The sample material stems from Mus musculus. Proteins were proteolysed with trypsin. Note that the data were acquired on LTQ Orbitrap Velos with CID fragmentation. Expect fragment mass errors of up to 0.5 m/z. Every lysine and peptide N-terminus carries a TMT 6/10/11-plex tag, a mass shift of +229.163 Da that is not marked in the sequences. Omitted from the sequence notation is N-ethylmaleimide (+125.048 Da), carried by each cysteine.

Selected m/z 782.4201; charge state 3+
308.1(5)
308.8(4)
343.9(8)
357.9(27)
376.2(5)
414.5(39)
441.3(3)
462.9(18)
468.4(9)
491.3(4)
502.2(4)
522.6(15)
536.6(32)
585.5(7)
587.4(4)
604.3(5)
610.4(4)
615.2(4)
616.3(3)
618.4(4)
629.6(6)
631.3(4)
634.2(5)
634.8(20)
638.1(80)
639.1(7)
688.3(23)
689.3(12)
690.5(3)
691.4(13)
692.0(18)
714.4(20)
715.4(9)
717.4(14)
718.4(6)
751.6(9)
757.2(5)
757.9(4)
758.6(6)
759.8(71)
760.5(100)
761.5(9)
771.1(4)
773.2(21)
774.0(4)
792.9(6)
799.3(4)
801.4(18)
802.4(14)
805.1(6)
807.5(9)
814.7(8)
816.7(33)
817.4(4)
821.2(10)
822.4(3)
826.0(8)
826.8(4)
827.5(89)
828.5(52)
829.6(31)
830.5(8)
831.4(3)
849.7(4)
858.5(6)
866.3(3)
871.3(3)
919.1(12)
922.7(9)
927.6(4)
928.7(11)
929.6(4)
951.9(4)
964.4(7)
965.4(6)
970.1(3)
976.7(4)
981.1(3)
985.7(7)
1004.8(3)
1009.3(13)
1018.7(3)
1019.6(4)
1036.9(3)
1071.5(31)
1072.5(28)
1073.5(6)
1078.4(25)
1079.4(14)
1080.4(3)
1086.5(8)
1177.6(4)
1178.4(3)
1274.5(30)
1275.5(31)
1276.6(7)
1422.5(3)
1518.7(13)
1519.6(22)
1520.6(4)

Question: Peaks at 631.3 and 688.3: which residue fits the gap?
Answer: The residue matching the gap of 57.0 is glycine (G), residue mass 57.0.

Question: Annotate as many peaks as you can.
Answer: 502.2 is y3 +CVR; 631.3 is y4 +E; 688.3 is y5 +G; 801.4 is y6 +I; 964.4 is y7 +Y; 1078.4 is y8 +N; 1177.6 is y9 +V; 1274.5 is y10 +P; 638.1 is y10++; 1518.7 is y12 +PF; 759.8 is y12++; 816.7 is y13++ +L; 468.4 is b2 +TH; 615.2 is b3 +F; 714.4 is b4 +V; 357.9 is b4++; 827.5 is b5 +L; 414.5 is b5++; 462.9 is b6++ +P; 1071.5 is b7 +F; 536.6 is b7++; 634.8 is b9++ +PV; 691.4 is b10++ +N; 773.2 is b11++ +Y; 922.7 is b14++ +IGE; 807.5 is y13-H2O++; 587.4 is a3; 689.3 is y5 13C; 715.4 is b4 13C; 828.5 is b5 13C; 1079.4 is y8 13C; 1178.4 is y9 13C

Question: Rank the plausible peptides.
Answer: THFVLPFPVNYIGECVR
Probability: 99%

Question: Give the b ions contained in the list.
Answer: b2, b3, b4, b5, b6, b7, b9, b10, b11 and b14.

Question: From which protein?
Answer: Presequence protease, mitochondrial (Pitrm1, Q8K411), residues 854 to 870.